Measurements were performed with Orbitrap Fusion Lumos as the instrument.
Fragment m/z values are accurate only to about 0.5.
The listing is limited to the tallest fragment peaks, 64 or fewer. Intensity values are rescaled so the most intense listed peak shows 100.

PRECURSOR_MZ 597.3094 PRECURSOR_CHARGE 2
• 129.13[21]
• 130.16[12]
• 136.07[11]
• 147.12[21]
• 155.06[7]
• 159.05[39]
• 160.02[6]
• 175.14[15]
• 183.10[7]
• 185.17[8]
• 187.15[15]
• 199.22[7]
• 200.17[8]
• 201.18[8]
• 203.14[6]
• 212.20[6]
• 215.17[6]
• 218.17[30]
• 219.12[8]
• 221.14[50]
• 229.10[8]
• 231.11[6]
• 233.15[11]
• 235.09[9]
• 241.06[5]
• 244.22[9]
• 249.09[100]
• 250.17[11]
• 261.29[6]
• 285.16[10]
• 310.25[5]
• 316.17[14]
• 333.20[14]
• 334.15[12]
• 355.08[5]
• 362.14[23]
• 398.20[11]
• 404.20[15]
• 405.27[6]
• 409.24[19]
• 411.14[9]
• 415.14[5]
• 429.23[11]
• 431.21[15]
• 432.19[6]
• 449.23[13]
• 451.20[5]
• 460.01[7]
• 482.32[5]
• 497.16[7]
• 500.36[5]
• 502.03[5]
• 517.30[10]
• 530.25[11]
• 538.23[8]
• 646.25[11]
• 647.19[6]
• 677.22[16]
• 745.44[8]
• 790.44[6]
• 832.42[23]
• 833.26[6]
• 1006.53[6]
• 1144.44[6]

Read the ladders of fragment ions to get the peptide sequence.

From precursor m/z 597.3094 and charge 2+, the neutral mass comes to 1192.604 Da.

y ladder, read from the C-terminal end, beginning with water plus a proton (19.018):
y1 147.12: +128.10 = K/Q
y2 218.17: +71.05 = A
y3 333.20: +115.03 = D
y4 404.20: +71.00 = A
y5 517.30: +113.10 = L/I
y6 646.25: +128.95 = E
y7 745.44: +99.19 = V
y8 832.42: +86.98 = S
The last y ion falls 361.19 short of MH+, which corresponds to residues left unassigned

The b ladder begins at 1.007 (a proton) and is read from the N-terminus:
b2 249.09: +248.08 = possibly F + T, or M(+15.99) + T
b3 362.14: +113.05 = L/I
b4 449.23: +87.09 = S
b6 677.22: +227.99 = possibly D + L/I, or E + V, or M + P, or N + N
b7 790.44: +113.22 = L/I

These singly charged ions give only part of the sequence: <248.08>LSVELADA(K/Q). L is written for L/I.

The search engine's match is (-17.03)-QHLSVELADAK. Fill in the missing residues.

(-17.03)-QH weighs 248.091, for the gap of 248.08.
Total: 1192.609 Da calculated, 1192.604 Da from the precursor.

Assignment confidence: firm, 99%
Ions assigned: 147.12 [y1]; 218.17 [y2]; 333.20 [y3]; 404.20 [y4]; 517.30 [y5]; 646.25 [y6]; 745.44 [y7]; 832.42 [y8]; 249.09 [b2]; 362.14 [b3]; 449.23 [b4]; 677.22 [b6]; 790.44 [b7]; 129.13 [y1-H2O]; 200.17 [y2-H2O]; 201.18 [y2-NH3]; 316.17 [y3-NH3]; 500.36 [y5-NH3]; 231.11 [b2-H2O]; 431.21 [b4-H2O]; 530.25 [b5-H2O]; 221.14 [a2]; 405.27 [y4 M+1]; 647.19 [y6 M+1]; 833.26 [y8 M+1]